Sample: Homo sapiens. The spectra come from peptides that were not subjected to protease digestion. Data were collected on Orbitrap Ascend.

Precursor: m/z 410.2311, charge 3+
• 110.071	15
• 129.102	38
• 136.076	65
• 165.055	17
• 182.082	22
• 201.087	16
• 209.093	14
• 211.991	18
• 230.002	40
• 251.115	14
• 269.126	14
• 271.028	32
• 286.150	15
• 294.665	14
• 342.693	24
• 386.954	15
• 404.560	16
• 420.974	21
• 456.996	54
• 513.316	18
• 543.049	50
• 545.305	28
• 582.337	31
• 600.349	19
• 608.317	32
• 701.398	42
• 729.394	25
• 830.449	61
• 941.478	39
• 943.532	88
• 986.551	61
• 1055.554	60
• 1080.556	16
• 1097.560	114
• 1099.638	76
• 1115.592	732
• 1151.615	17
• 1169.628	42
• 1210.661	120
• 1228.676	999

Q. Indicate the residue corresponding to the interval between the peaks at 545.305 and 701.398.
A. Here the gap is 156.093, a match for arginine (R) with its residue mass of 156.101.

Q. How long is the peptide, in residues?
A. Its length is 9 residues.

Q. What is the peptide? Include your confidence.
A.
#1 ERLERQERL - 0.85
#2 ERLERQRLE - 0.15
Different peptides fit this precursor.

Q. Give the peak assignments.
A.
b2-NH3	269.13
b2	286.15
b5++	342.69
parent-NH3+++	404.56
y4	545.31
y5	701.40
y6	830.45
b7	941.48
y7	943.53
b8-NH3	1080.56
y8	1099.64
parent	1228.68